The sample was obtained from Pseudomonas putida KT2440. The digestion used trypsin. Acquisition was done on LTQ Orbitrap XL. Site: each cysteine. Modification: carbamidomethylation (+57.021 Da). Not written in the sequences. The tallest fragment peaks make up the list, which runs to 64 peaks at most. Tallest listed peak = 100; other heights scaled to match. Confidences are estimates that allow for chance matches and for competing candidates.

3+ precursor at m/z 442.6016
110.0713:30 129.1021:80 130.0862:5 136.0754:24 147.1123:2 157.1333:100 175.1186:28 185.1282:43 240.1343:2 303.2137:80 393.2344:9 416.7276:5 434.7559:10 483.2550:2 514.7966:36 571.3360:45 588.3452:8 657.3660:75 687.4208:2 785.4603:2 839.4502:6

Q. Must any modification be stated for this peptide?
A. No modification to report.

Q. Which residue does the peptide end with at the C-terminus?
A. Arginine, i.e. R.

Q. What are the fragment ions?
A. a2 157.1333, y1 175.1186, b2 185.1282, int. PAA 240.1343, y2 303.2137, y7 2+ 393.2344, int. PAADK 483.2550, y10 2+ 514.7966, y11 2+ 571.3360, y6 657.3660, y7 785.4603

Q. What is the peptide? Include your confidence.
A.
1. ALLGSVKPAADKR - almost certain

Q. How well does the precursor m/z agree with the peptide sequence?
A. Calculated m/z 442.6015 implies an error of +0.2 ppm.

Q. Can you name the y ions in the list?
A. y1, y2, y6, y7, y10 and y11.

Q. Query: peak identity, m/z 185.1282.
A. At m/z 185.1282: b2, corresponding to the first 2 residues (AL), charge 1+.

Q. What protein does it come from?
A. N-succinyl-L,L-diaminopimelate aminotransferase alternative (dapC, Q88MI3), residues 18 to 30.